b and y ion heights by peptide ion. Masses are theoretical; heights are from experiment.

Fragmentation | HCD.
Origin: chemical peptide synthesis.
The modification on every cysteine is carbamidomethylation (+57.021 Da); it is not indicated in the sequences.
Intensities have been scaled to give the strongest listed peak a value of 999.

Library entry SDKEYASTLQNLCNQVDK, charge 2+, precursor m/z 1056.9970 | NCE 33
BEGIN PEAKS
147.113   169 [y1]
262.140   400 [y2]
331.161   293 [b3]
361.208   250 [y3]
460.204   999 [b4]
489.267   84 [y4]
603.310   308 [y5]
623.267   462 [b5]
694.304   484 [b6]
763.340   683 [y6]
781.336   102 [b7]
876.424   345 [y7]
955.967   229 [y16++]
990.467   500 [y8]
995.468   175 [b9]
1118.526   458 [y9]
1231.610   327 [y10]
1237.570   79 [b11]
1332.658   378 [y11]
1419.690   538 [y12]
1490.727   376 [y13]
1653.790   105 [y14]
END PEAKS

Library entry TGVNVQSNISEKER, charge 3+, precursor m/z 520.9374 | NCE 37
BEGIN PEAKS
159.076   569 [b2]
175.119   308 [y1]
216.632   7 [y3++]
258.145   168 [b3]
281.153   6 [y4++]
304.162   148 [y2]
324.669   77 [y5++]
372.188   121 [b4]
432.257   263 [y3]
438.233   48 [y7++]
471.256   69 [b5]
481.749   194 [y8++]
545.778   191 [y9++]
561.299   195 [y4]
595.312   145 [y10++]
599.315   10 [b6]
629.325   4 [b12++]
648.331   999 [y5]
652.334   145 [y11++]
686.347   4 [b7]
701.868   11 [y12++]
730.379   21 [y13++]
761.415   238 [y6]
800.390   5 [b8]
875.458   242 [y7]
962.490   683 [y8]
1090.549   386 [y9]
1129.548   5 [b11]
1189.617   40 [y10]
1303.660   9 [y11]
END PEAKS

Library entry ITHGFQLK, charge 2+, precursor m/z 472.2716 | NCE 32
BEGIN PEAKS
147.113   177 [y1]
215.139   69 [b2]
260.197   99 [y2]
278.648   1 [b5++]
342.677   8 [b6++]
352.198   41 [b3]
365.206   999 [y6++]
388.255   34 [y3]
399.219   12 [b7++]
409.219   21 [b4]
415.730   402 [y7++]
535.324   61 [y4]
556.288   33 [b5]
592.345   452 [y5]
684.346   87 [b6]
729.404   219 [y6]
797.430   12 [b7]
830.452   74 [y7]
END PEAKS

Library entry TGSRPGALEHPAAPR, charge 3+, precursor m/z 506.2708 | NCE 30
BEGIN PEAKS
159.076   41 [b2]
175.119   50 [y1]
256.153   366 [y5++]
272.172   21 [y2]
324.682   122 [y6++]
343.209   42 [y3]
370.706   18 [b8++]
402.210   37 [b4]
414.246   113 [y4]
435.227   15 [b9++]
503.757   308 [b10++]
511.299   999 [y5]
558.301   43 [y11++]
587.802   33 [b12++]
627.321   51 [b7]
648.358   62 [y6]
740.405   99 [b8]
777.400   16 [y7]
869.448   520 [b9]
1006.506   140 [b10]
END PEAKS

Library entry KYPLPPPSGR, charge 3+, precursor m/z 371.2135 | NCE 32
BEGIN PEAKS
175.119   631 [y1]
195.113   33 [b3++]
257.143   105 [y5++]
292.166   97 [b2]
305.669   82 [y6++]
319.172   90 [y3]
389.218   90 [b3]
416.225   999 [y4]
502.302   535 [b4]
513.278   768 [y5]
599.355   42 [b5]
610.331   40 [y6]
END PEAKS

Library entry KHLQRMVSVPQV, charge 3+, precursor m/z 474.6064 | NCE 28
BEGIN PEAKS
118.086   249 [y1]
246.145   23 [y2]
343.198   84 [y3]
442.266   16 [y4]
458.258   24 [y8++]
490.777   150 [b8++]
540.311   999 [b9++]
588.837   178 [b10++]
652.866   319 [b11++]
1079.614   27 [b9]
END PEAKS

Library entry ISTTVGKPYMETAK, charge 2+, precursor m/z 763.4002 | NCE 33
BEGIN PEAKS
147.113   289 [y1]
201.123   207 [b2]
218.150   146 [y2]
302.171   52 [b3]
319.198   179 [y3]
403.219   70 [b4]
420.202   19 [y7++]
448.240   106 [y4]
502.287   54 [b5]
512.760   25 [y9++]
562.294   62 [y10++]
579.281   65 [y5]
612.818   131 [y11++]
654.829   32 [b12++]
663.342   252 [y12++]
687.404   16 [b7]
706.858   349 [y13++]
742.344   27 [y6]
839.397   999 [y7]
967.492   142 [y8]
1024.513   778 [y9]
1078.560   18 [b10]
1123.582   232 [y10]
1207.603   28 [b11]
1224.629   155 [y11]
1308.650   24 [b12]
1325.677   67 [y12]
1379.688   25 [b13]
1412.709   34 [y13]
END PEAKS

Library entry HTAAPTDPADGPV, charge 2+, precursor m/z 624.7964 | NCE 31
BEGIN PEAKS
215.139   999 [y2]
239.114   196 [b2]
272.160   301 [y3]
310.151   97 [b3]
381.188   404 [b4]
387.187   71 [y4]
396.188   71 [b8++]
478.241   26 [b5]
555.277   235 [y6]
579.289   44 [b6]
670.304   28 [y7]
694.315   603 [b7]
862.405   161 [b9]
868.405   37 [y9]
977.432   205 [b10]
1034.454   320 [b11]
END PEAKS

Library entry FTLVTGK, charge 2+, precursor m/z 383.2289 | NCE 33
BEGIN PEAKS
147.113   169 [y1]
204.134   380 [y2]
249.123   140 [b2]
259.171   8 [y5++]
305.182   999 [y3]
404.250   400 [y4]
517.334   442 [y5]
618.382   359 [y6]
END PEAKS

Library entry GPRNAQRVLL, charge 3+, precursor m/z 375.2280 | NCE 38
BEGIN PEAKS
132.102   410 [y1]
155.081   47 [b2]
248.635   26 [b5++]
311.183   87 [b3]
390.715   999 [b7++]
425.226   128 [b4]
440.249   99 [b8++]
496.263   111 [b5]
500.355   69 [y4]
624.321   197 [b6]
628.414   37 [y5]
END PEAKS

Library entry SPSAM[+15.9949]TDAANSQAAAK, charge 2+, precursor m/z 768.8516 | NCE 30
BEGIN PEAKS
147.113   335 [y1]
185.092   339 [b2]
218.150   337 [y2]
272.124   185 [b3]
289.187   309 [y3]
343.161   230 [b4]
360.224   280 [y4]
490.197   322 [b5]
575.315   180 [y6]
689.358   390 [y7]
706.271   260 [b7]
777.308   175 [b8]
831.432   603 [y9]
848.345   101 [b9]
946.459   537 [y10]
962.388   110 [b10]
1047.506   999 [y11]
1194.542   371 [y12]
1265.579   186 [y13]
1319.553   112 [b14]
1352.611   246 [y14]
END PEAKS

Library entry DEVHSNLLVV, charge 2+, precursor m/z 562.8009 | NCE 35
BEGIN PEAKS
118.086   219 [y1]
217.155   314 [y2]
245.077   16 [b2]
341.643   26 [b6++]
398.185   52 [b7++]
454.727   9 [b8++]
481.204   123 [b4]
568.236   82 [b5]
682.279   277 [b6]
795.363   999 [b7]
908.447   417 [b8]
1007.516   35 [b9]
END PEAKS